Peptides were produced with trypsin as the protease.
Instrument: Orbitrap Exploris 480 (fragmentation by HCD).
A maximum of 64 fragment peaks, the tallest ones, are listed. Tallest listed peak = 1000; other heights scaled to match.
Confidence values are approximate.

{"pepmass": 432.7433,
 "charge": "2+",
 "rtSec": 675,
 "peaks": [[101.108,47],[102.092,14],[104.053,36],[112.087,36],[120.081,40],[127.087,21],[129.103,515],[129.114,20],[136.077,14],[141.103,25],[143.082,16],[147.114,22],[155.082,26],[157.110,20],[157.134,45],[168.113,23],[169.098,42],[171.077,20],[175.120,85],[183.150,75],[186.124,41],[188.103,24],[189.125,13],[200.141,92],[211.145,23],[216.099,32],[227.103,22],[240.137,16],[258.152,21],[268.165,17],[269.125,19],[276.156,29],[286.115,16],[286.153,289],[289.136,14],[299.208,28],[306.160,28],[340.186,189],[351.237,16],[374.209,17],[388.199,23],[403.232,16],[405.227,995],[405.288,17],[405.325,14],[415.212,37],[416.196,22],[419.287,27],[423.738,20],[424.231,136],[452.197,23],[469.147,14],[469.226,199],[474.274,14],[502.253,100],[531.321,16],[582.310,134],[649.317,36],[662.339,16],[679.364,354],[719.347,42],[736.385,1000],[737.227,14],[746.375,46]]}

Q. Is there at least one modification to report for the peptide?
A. Modifications to report: none.

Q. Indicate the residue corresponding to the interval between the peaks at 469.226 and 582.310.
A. Gap of 113.084 observed, consistent with residue mass 113.084 for leucine or isoleucine (L/I).

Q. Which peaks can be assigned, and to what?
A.
y(1) +R: 175.120
y(2) +M: 306.160
y(3) +Y: 469.226
y(4) +I: 582.310
y(5) +P: 679.364
y(5)++: 340.186
y(6) +G: 736.385
b(2) +KG: 186.124
y(1)-H2O: 157.110
y(2)-NH3: 289.136
y(3)-NH3: 452.197
y(5)-NH3: 662.339
b(2)-H2O: 168.113
b(2)-NH3: 169.098
a(1): 101.108
precursor-H2O++: 423.738
precursor-NH3++: 424.231
internal GP-CO: 127.087
internal GP: 155.082
internal PI-CO: 183.150
internal PI: 211.145
internal GPI: 268.165
internal PIY: 374.209
imm M: 104.053
imm R-NH3: 112.087
imm R: 129.114
imm Y: 136.077

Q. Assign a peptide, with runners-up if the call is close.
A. KGPIYMR - very strong

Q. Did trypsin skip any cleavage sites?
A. Missed cleavages: 1; C-terminal to K1.